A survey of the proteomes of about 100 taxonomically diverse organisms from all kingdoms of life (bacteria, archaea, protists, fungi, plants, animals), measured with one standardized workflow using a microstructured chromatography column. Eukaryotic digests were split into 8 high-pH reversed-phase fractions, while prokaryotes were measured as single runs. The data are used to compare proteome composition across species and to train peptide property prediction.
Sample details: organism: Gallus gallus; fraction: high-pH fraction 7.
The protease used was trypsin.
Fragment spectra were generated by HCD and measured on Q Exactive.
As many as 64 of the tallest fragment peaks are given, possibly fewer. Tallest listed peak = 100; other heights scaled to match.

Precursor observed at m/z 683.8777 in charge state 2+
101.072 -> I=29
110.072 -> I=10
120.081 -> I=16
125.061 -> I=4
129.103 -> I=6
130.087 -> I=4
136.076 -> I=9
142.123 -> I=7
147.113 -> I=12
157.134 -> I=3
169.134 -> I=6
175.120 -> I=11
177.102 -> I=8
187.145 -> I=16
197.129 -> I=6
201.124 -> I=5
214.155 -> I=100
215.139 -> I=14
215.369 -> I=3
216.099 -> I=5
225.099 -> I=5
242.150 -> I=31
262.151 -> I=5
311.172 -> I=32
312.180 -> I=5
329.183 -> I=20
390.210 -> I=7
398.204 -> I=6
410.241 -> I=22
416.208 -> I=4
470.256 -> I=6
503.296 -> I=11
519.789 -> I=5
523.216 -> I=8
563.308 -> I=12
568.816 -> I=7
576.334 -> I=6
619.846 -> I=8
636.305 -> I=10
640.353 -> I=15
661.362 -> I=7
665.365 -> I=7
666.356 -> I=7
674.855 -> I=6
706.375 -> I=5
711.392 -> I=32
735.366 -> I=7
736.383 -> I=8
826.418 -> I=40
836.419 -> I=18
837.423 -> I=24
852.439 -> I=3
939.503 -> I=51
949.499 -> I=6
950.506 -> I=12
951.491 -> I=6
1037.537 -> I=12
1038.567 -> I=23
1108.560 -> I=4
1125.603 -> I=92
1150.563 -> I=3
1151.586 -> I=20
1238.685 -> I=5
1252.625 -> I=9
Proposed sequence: [Carbamidomethyl]-ALSVLDAHLQSR
Confidence: 0.75
Assigned peaks: a2 (214.155); y10 (1125.603); y8 (939.503); y7 (826.418); b3-H2O (311.172); y6 (711.392); b2 (242.150); a1 (101.072); y9 (1038.567); b4-H2O (410.241); b3 (329.183); y5 (640.353); y10^2 (563.308); y4 (503.296); y1 (175.120); imm. H (110.072); y11^2 (619.846); y3 (390.210); y8^2 (470.256); int(QS) (216.099); y11 (1238.685); y9^2 (519.789); y2 (262.151); int(LS) (201.124)